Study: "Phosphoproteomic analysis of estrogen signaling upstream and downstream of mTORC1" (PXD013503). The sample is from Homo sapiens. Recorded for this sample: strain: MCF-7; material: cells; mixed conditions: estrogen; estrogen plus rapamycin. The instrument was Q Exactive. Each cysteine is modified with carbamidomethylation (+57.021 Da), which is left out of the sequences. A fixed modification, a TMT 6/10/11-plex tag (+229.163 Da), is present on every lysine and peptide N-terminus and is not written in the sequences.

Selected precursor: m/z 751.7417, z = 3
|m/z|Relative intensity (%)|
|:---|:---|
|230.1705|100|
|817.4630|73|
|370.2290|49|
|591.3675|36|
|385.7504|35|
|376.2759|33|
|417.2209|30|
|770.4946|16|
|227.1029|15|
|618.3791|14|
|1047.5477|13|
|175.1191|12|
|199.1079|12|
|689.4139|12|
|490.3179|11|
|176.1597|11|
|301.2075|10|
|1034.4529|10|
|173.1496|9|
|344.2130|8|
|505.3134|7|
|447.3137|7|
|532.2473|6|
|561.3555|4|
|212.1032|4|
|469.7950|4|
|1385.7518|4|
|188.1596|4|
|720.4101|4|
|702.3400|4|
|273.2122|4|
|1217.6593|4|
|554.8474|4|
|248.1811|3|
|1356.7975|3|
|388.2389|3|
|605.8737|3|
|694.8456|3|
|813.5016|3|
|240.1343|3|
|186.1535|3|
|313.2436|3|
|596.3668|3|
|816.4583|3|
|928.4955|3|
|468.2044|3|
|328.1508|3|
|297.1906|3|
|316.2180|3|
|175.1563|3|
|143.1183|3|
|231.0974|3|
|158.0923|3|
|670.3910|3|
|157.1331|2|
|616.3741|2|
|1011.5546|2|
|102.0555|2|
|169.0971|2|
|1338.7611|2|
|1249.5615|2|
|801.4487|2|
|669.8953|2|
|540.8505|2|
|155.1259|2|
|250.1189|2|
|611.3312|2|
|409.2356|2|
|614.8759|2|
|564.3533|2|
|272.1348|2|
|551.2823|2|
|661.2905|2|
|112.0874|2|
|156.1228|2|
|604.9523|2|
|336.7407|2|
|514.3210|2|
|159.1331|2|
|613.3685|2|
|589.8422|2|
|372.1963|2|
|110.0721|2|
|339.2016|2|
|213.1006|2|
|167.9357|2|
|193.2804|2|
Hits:
1) NKS(+79.97)PAAVTEPETNK - very high
Calculated mass: 2252.2022 Da
Cleavages seen: 9 of 13
Organism: Homo sapiens
Observed mass: 2252.203 Da
Residues the ladder does not order: K2-S3, P4-A5, A6-V7, T8-E9
Fragment matches:
376.2759  y1
490.3179  y2
591.3675  y3
720.4101  y4
817.4630  y5
409.2356  y5^2
1047.5477  y7
1217.6593  y9
1385.7518  y11
344.2130  b1
928.4955  y6-H2O
770.4946  b3-H3PO4
385.7504  b3-H3PO4^2
469.7950  b5-H3PO4^2
505.3134  b6-H3PO4^2
554.8474  b7-H3PO4^2
669.8953  b9-H3PO4^2
316.2180  a1
240.1343  int. PAA
328.1508  int. TEP
339.2016  int. PAAV
102.0555  imm(E)
230.1705  tag ion
670.3910  b9-H3PO4^2 isotope